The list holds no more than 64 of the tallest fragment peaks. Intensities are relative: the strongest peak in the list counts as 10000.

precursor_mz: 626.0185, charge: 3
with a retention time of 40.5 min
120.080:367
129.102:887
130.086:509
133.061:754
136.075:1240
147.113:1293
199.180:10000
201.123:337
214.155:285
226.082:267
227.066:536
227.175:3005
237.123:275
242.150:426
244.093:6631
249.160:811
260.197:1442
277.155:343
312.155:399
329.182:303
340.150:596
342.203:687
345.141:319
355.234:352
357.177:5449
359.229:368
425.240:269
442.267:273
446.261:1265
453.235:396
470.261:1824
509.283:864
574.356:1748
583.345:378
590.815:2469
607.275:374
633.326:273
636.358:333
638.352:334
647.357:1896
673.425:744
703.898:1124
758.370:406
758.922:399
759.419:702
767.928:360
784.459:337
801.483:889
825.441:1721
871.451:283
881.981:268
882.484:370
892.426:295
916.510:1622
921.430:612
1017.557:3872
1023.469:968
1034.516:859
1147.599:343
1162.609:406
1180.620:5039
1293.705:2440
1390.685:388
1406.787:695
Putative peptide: LIDQLLYTDQVKGEIK
Match confidence: confident, 99%
Chemical formula: C85H142N20O27; Calculated mass: 1875.0353 Da; Precursor mass error: -0.9 ppm; Share of listed intensity explained: 87%; Backbone bonds with an ion: 14 of 15; Protein match: Signal peptide peptidase SppA (sppA, A0A2M8MAL7); Location: 257-272; Organism: Prevotella intermedia; Neutral mass: 1875.034 Da; Order not fixed by the main ion series: G13-E14
Peak labels: 129.10 is y1-H2O, 130.09 is y1-NH3, 136.08 is immonium Y, 147.11 is y1, 199.18 is a2, 214.16 is internal QL-CO, 227.18 is b2, 242.15 is internal QL, 244.09 is internal DQ, 249.16 is internal LY-CO, 260.20 is y2, 277.16 is internal LY, 342.20 is b3, 345.14 is internal TDQ, 355.23 is internal QLL, 357.18 is internal IDQ, 442.27 is a4, 446.26 is y4, 453.24 is b4-NH3, 470.26 is b4, 509.28 is y9^2+, 574.36 is y5, 583.35 is b5, 590.82 is y10^2+, 638.35 is y11-H2O^2+, 647.36 is y11^2+, 673.43 is y6, 703.90 is y12^2+, 758.92 is y13-H2O^2+, 759.42 is y13-NH3^2+, 767.93 is y13^2+, 784.46 is y7-NH3, 801.48 is y7, 825.44 is y14^2+, 881.98 is y15^2+, 882.48 is y15^2+ isotope, 916.51 is y8, 1017.56 is y9, 1162.61 is y10-H2O, 1180.62 is y10, 1293.71 is y11, 1406.79 is y12

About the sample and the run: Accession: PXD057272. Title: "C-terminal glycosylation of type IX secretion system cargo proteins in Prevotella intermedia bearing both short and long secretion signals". Sample: Prevotella intermedia ATCC 25611 = DSM 20706. Recorded for this sample: strain: ATCC 25611; medium: brain-heart infusion and tryptic soy broth with hemin, vitamin K and cysteine; time: 24 h growth. Digestion of the proteins employed trypsin. Acquisition instrument: Orbitrap Fusion Lumos.